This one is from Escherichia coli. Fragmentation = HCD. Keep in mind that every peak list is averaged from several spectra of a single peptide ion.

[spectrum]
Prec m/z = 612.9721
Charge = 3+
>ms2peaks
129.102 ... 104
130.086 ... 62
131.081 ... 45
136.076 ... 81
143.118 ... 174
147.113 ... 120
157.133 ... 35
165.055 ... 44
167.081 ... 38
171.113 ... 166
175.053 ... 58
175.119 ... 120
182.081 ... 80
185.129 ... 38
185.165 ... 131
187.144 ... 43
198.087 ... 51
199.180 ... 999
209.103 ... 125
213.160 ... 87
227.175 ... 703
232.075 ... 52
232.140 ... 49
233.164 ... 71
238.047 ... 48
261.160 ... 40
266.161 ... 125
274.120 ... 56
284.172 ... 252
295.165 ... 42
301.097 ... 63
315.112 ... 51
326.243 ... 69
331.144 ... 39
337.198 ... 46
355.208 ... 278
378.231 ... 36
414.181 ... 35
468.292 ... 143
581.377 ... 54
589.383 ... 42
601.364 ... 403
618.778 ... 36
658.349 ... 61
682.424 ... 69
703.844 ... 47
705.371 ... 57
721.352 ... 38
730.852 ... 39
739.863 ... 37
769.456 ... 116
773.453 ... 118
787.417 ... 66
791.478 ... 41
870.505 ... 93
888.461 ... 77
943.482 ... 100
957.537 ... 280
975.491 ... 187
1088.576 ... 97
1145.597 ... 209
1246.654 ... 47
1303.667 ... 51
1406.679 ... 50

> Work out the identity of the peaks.
147.113 → y1 +K
284.172 → y2 +H
355.208 → y3 +A
468.292 → y4 +I
787.417 → y7 +STM
888.461 → y8 +T
975.491 → y9 +S
227.175 → b2 +IL
326.243 → b3 +V
129.102 → y1-H2O
130.086 → y1-NH3
266.161 → y2-H2O
337.198 → y3-H2O
199.180 → a2
143.118 → int. VA-CO
157.133 → int. IA-CO
171.113 → int. VA
175.053 → int. AC
185.129 → int. IA
185.165 → int. LV-CO
209.103 → int. AH
213.160 → int. LV
232.075 → int. ACG
274.120 → int. VAC
331.144 → int. VACG

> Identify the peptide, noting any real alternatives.
ILVACGTGM(ox)STSTMIAHK, very high

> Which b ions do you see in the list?
b2 and b3.

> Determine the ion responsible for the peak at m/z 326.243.
m/z 326.243 = b3; the first 3 residues (ILV), charge 1+.